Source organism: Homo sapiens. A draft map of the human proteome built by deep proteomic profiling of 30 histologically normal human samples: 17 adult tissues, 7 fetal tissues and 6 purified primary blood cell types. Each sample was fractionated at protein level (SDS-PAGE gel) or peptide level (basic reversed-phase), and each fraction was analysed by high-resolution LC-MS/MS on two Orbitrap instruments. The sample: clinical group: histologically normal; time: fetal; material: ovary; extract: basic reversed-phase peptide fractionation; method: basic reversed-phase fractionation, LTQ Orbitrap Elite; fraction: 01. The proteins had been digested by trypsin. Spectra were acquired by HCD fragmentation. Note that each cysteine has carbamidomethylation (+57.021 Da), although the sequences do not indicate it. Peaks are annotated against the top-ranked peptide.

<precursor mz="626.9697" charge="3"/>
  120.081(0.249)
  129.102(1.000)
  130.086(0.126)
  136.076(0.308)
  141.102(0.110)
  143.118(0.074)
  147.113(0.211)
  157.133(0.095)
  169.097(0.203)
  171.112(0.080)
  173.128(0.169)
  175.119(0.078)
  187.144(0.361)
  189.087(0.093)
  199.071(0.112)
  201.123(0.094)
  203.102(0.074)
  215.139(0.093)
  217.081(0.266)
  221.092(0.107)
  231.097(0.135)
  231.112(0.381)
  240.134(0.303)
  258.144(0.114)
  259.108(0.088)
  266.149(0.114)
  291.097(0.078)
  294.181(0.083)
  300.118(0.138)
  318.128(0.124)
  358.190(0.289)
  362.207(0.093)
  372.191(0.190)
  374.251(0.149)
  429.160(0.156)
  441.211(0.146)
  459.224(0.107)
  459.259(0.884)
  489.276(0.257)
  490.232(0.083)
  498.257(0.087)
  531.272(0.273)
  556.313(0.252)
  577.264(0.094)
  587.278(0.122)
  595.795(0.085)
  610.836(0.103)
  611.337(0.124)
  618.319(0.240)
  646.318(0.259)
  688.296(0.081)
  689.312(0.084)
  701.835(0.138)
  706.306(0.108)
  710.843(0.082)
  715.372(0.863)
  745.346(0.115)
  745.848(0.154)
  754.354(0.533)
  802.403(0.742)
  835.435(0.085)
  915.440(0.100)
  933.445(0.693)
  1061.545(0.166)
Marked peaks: 120.081 = imm. F; 129.102 = y(1)-H2O; 130.086 = y(1)-NH3; 147.113 = y(1); 189.087 = int(SE-CO); 199.071 = int(SE-H2O); 201.123 = y(2)-NH3; 203.102 = int(ET-CO); 217.081 = int(SE); 231.097 = int(ET); 231.112 = a(2); 240.134 = int(EK-H2O); 258.144 = int(EK); 259.108 = b(2); 300.118 = int(SET-H2O); 318.128 = int(SET); 358.190 = y(6)^2; 372.191 = b(3); 374.251 = y(3); 429.160 = int(SPED); 441.211 = b(4)-H2O; 459.224 = b(4); 489.276 = y(4); 490.232 = int(TEKM); 531.272 = y(9)^2; 587.278 = y(10)-NH3^2; 595.795 = y(10)^2; 618.319 = y(5); 646.318 = y(11)^2; 689.312 = b(6); 701.835 = y(12)-H2O^2; 710.843 = y(12)^2; 715.372 = y(6); 745.346 = y(13)-H2O^2; 745.848 = y(13)-NH3^2; 754.354 = y(13)^2; 802.403 = y(7); 915.440 = y(8)-H2O; 933.445 = y(8); 1061.545 = y(9)
Peptide call: [-17.0265]-QFLSETEKMSPEDRAK (prob. 99%)
Modifications: cyclisation to pyroglutamate on the N-terminus
Precursor error: +2.3 ppm
Share of listed intensity explained: 71%
Backbone bonds with an ion: 13 of 15
Source protein: Ubiquitin carboxyl-terminal hydrolase isozyme L1 (UCHL1, P09936)
Observed mass: 1877.887 Da
Order taken from the database: Q1-F2, R14-A15